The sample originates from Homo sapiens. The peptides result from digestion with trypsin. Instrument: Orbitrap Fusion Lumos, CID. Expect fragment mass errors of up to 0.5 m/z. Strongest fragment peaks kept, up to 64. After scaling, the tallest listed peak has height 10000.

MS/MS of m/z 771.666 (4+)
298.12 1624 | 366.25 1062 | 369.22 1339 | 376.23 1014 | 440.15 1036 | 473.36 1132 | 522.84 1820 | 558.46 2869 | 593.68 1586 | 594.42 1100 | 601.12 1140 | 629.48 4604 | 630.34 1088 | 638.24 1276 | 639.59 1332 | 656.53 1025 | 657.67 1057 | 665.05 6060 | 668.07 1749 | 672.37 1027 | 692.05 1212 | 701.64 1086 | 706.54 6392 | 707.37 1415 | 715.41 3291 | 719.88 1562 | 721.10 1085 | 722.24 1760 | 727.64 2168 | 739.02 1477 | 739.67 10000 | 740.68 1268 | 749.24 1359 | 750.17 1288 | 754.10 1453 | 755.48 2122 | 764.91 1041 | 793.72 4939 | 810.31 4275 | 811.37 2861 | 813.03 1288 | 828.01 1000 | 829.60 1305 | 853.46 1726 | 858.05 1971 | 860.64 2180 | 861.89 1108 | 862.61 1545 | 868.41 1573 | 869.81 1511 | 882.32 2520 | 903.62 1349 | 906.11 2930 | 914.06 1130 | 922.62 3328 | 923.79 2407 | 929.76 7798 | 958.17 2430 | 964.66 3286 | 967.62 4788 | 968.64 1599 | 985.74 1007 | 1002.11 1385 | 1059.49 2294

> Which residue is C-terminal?
Arginine, R.

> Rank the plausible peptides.
[Acetyl]-AAIAASEVLVDSAEEGSLAAAAELAAQK[TMT6plex]R, 99%

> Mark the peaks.
y10++ at 629.48; y11++ at 665.05; y14++ at 793.72; y15++ at 858.05; y16++ at 922.62; y17++ at 958.17; y19+++ at 706.54; y20+++ at 739.67; y22+++ at 810.31; y26+++ at 929.76; b3 at 298.12; b4 at 369.22; b5 at 440.15; b8 at 755.48; b9 at 868.41; b10 at 967.62; b7-H2O at 638.24; b10 isotope at 968.64

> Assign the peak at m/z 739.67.
m/z 739.67 corresponds to y20+++, i.e. the last 20 residues (VDSAEEGSLAAAAELAAQKR), charge 3+.

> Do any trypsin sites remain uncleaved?
No cut occurred after K28, so the count is 1.

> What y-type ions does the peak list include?
y10, y11, y14, y15, y16, y17, y19, y20, y22 and y26.

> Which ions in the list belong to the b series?
b3, b4, b5, b8, b9 and b10.